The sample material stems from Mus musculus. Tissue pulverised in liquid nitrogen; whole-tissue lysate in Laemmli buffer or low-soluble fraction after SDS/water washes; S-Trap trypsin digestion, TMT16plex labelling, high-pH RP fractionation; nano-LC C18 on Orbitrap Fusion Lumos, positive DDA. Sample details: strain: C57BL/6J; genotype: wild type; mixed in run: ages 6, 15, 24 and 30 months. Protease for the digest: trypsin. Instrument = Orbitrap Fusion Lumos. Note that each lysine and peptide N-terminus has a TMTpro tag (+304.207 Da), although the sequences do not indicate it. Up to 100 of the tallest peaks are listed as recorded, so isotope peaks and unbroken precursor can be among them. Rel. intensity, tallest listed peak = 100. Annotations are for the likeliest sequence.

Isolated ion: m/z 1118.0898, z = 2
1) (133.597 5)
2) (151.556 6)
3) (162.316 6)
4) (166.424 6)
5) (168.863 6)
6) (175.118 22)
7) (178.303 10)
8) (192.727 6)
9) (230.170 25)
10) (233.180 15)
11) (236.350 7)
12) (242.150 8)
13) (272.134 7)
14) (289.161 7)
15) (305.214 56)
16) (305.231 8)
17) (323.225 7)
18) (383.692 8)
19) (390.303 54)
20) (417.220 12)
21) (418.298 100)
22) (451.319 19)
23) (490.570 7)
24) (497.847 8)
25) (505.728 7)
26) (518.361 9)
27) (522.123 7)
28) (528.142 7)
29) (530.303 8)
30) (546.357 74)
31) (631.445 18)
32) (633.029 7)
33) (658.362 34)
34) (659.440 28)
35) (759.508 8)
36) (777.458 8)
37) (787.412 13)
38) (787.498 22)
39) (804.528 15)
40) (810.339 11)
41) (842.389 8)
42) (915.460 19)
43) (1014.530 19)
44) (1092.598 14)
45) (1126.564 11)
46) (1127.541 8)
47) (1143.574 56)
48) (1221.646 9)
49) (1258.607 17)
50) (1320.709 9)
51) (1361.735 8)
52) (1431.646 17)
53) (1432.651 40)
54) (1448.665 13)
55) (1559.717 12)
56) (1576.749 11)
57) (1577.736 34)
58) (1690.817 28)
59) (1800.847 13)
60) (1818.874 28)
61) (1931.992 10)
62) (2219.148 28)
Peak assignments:
y1 175.118
internal QI 242.150
y2-NH3 272.134
y2 289.161
whole tag 305.214
a1 390.303
y3 417.220
b1 418.298
a2 518.361
y4 530.303
b2 546.357
a3 631.445
y5 658.362
b3 659.440
a4 759.508
b4 787.498
y7 915.460
y8 1014.530
b6 1092.598
y9 1143.574
b7 1221.646
y10 1258.607
b8 1320.709
y11-NH3 1431.646
y11 1448.665
y12-NH3 1559.717
y14-NH3 1800.847
Candidate: IQIQW(+3.99)DEVQEQLQNR
Reliability: high, 90%
PTMs: oxidation to kynurenine on W5
Elemental formula: C90[13C]7H156N26[15N]2O32
Calculated mass: 2234.1616 Da
Share of listed intensity explained: 60%
Protein match: Dystrophin (Dmd, P11531)
Species: Mus musculus
Neutral mass: 2234.165 Da